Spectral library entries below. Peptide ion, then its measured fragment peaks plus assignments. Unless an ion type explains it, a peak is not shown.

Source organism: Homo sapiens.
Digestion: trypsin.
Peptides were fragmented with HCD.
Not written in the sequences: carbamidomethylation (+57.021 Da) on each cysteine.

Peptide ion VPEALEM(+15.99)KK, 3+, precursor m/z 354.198
129.103 23 y1-H2O
130.088 8 y1-NH3
147.114 14 y1
157.135 4 internal AL-CO
169.135 7 a2
173.093 5 internal EA-CO
179.628 6 y3-CH4SO^2
185.130 4 internal AL
197.130 3 b2
199.109 49 internal PE-CO
201.089 3 internal EA
211.627 11 y3^2
227.104 53 internal PE
243.136 2 internal LE
275.211 9 y2
276.140 7 internal M(+15.99)K
277.087 4 internal EM(+15.99)
298.142 31 internal PEA
314.173 5 internal EAL
321.175 70 y8^3
332.691 7 y5^2
336.213 2 y6-CH4SO^2
358.247 10 y3-CH4SO
368.209 10 y6^2
397.211 2 b4
411.227 8 internal PEAL
422.246 17 y3
423.725 31 y7-H2O^2
432.732 10 y7^2
449.259 37 y8-CH4SO^2
461.209 2 internal ALEM(+15.99)
472.254 6 y8-H2O^2
481.259 100 y8^2
487.293 8 y4-CH4SO
533.284 8 y4-H2O
540.271 8 internal PEALE
551.289 16 y4
600.375 8 y5-CH4SO
664.376 20 y5
671.414 34 y6-CH4SO
735.412 52 y6
800.457 19 y7-CH4SO
846.448 7 y7-H2O
864.456 32 y7
Confidence: almost certain